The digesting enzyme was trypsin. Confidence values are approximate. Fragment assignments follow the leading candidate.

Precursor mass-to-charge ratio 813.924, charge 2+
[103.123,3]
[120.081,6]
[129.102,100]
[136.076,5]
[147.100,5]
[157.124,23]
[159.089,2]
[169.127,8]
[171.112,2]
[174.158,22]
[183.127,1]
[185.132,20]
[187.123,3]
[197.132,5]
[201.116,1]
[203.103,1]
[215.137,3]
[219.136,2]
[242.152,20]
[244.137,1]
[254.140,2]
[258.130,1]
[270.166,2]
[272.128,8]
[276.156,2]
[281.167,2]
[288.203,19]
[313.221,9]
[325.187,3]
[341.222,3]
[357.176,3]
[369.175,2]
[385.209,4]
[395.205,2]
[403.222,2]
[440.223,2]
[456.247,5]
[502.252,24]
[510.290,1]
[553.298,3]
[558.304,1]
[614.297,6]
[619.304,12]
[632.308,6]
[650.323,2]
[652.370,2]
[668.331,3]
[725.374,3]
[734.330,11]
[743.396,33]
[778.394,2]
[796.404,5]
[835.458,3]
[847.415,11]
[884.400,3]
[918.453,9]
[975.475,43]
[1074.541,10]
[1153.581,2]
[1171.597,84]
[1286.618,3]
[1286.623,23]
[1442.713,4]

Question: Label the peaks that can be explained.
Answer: y2 (288.203); y5 (619.304); y6 (734.330); y7 (847.415); y8 (918.453); y9 (975.475); y10 (1074.541); y11 (1171.597); y12 (1286.623); y14 (1442.713); y15^2+ (778.394); b2 (185.132); b3 (242.152); b4 (341.222); b5 (456.247); b6 (553.298); b7 (652.370); y11-18 (1153.581); a4 (313.221); LG internal (171.112); PVGA internal (325.187); GAID internal (357.176); GVDP internal (369.175); LGVD internal (385.209)

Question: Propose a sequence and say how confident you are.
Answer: ALGVDPVGAIDSEDIR
Confidence: 99%